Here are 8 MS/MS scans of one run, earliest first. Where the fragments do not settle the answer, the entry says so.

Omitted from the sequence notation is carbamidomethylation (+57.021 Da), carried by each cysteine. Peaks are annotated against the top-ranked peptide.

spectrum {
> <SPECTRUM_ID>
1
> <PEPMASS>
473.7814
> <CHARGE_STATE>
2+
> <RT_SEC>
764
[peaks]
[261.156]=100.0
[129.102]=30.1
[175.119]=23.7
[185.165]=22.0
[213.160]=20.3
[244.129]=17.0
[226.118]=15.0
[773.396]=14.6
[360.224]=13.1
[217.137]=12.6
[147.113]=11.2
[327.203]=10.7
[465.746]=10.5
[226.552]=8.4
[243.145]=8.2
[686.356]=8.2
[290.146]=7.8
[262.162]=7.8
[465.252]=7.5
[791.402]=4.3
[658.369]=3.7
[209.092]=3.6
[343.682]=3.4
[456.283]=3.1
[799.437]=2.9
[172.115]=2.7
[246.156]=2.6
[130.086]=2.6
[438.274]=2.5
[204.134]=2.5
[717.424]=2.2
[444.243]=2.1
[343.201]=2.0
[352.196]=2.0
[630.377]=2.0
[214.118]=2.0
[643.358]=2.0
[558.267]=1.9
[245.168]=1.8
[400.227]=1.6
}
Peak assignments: -
Proposed sequence: unknown

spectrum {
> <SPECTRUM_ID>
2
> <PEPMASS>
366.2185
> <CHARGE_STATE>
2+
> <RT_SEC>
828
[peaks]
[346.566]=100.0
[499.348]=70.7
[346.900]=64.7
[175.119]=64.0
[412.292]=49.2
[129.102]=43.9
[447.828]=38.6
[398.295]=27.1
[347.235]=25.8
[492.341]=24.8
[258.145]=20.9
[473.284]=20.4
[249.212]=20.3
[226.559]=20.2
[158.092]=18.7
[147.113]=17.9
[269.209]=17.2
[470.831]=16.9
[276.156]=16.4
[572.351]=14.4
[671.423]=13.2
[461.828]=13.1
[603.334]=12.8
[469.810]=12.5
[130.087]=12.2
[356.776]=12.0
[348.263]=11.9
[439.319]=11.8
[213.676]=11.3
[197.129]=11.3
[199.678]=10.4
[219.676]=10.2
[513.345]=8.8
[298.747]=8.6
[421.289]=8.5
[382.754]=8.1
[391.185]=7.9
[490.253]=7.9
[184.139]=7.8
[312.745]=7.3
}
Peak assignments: -
Proposed sequence: no confident match

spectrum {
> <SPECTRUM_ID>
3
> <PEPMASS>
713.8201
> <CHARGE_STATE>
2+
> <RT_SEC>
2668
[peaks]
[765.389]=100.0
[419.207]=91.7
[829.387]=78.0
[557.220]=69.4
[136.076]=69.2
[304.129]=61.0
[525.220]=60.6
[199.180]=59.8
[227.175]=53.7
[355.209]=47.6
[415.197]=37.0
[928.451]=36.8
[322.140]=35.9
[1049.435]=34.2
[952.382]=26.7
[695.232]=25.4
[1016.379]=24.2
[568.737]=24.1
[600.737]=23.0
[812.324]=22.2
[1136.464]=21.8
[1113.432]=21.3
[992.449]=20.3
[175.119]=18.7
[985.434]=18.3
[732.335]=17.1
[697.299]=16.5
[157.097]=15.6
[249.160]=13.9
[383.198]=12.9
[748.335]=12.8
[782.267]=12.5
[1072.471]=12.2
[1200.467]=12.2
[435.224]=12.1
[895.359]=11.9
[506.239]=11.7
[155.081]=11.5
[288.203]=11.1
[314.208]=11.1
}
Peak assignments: -
Proposed sequence: unidentified
Several fragments fit a peptide of similar m/z: GTYIYPPEPSM(+15.99)R (2+), giving y1 175.119, b3 322.140, b4 435.224, y4 506.239, y6 732.335, y7 829.387, y8 992.449

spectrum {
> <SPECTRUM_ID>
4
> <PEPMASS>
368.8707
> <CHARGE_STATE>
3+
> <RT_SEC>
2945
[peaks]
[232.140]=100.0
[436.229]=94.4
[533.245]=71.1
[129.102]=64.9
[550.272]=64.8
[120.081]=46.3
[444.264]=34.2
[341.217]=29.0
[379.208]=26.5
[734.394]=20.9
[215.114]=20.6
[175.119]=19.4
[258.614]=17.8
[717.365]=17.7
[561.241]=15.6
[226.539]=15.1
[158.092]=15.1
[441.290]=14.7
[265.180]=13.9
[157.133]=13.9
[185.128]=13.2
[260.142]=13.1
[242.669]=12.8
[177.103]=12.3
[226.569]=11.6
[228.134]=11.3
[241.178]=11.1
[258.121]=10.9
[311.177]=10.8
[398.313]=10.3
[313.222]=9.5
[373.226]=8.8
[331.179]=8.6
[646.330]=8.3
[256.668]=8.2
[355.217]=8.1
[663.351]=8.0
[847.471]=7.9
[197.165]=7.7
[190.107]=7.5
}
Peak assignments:
y1-NH3 158.092
y1 175.119
y2-NH3 215.114
y2 232.140
y6^2 331.179
internal-ALVG 341.217
b3-H2O 355.217
b3 373.226
b4 444.264
Proposed sequence: LKMALVGCGR
Match probability: 45%
Competing matches: something unlisted (55%)
Likely also present: MKIAINGFGR (3+), giving b2 260.142, y3 379.208, y4 436.229, y5 550.272, y7 734.394

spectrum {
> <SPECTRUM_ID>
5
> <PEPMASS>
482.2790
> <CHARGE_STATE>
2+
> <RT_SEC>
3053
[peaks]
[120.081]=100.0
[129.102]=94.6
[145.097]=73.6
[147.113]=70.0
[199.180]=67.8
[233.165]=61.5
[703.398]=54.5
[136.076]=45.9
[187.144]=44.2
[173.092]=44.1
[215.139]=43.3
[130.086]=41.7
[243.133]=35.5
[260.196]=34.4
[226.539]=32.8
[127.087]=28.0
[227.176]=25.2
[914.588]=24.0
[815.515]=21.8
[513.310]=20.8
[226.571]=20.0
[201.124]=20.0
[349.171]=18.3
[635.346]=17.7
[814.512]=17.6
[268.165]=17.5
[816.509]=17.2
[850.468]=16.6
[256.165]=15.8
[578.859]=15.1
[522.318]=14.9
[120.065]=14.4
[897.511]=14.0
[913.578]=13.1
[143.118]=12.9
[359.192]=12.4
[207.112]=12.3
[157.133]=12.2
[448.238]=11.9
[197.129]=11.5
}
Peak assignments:
y1-H2O 129.102
y1-NH3 130.086
Imm-Y 136.076
a2 143.118
y1 147.113
y7 850.468
Proposed sequence: LGYELIQK
Match probability: 45%
Competing matches: something unlisted (55%)

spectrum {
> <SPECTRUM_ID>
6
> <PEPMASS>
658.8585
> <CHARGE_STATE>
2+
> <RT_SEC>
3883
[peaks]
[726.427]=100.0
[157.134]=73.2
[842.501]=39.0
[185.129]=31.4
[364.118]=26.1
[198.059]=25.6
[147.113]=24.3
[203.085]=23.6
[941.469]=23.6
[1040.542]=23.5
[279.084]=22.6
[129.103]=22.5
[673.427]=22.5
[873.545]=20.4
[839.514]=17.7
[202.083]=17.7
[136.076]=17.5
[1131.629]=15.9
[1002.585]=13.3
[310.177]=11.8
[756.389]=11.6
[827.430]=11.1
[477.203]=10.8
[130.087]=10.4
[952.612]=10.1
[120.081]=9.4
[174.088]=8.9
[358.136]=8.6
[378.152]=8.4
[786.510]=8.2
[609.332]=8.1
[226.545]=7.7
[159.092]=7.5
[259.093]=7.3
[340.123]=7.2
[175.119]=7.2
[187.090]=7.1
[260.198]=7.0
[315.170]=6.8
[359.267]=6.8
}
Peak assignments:
y1-H2O 129.103
y1-NH3 130.087
y1 147.113
a2 174.088
b2 202.083
b4-H2O 358.136
y8 842.501
Proposed sequence: NSSSVPDIGILSK
Match probability: 75%
Competing matches: something unlisted (25%)
Likely also present: AIEESITNVVIK (2+), giving b2 185.129, y2 260.198, y3 359.267, y6 673.427, y7 786.510, y8 873.545, y9 1002.585, y10 1131.629

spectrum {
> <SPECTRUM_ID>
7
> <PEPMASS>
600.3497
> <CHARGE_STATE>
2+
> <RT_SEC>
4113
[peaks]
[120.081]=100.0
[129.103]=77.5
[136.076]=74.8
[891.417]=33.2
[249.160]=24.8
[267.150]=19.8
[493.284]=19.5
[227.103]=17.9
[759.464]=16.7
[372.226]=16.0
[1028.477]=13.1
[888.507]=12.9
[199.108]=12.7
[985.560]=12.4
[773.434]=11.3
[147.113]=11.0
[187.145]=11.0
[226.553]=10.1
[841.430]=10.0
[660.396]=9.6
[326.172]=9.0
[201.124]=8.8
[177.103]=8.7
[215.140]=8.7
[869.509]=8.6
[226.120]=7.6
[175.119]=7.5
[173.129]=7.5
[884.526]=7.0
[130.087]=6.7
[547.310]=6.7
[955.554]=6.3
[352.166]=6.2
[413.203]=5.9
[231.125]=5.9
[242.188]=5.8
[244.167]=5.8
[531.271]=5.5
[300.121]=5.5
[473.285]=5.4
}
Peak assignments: -
Proposed sequence: unassigned

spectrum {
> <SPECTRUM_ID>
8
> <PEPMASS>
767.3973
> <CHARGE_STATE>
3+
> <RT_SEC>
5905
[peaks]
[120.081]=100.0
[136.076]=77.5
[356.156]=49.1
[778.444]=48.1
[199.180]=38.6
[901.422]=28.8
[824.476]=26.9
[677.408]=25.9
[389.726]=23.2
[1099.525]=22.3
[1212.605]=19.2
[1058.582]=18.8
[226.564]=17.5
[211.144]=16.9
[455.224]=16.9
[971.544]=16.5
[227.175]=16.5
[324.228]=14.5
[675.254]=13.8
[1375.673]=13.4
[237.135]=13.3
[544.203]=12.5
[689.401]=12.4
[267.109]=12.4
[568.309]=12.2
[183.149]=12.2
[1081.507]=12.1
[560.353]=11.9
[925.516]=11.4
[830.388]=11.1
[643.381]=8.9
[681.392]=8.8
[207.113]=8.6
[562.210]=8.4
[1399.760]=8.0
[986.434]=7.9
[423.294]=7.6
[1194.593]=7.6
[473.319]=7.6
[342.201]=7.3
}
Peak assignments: -
Proposed sequence: none found

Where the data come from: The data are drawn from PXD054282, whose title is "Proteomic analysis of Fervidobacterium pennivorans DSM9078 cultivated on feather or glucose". Species sampled: Fervidobacterium pennivorans DSM 9078. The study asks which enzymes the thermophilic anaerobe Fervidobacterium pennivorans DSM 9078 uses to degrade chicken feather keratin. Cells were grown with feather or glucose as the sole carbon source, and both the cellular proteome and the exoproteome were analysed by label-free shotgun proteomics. Conditions of this sample: strain: DSM 9078; genome: CP003260. The proteins underwent trypsin digestion. Instrument of acquisition: Orbitrap Exploris 480.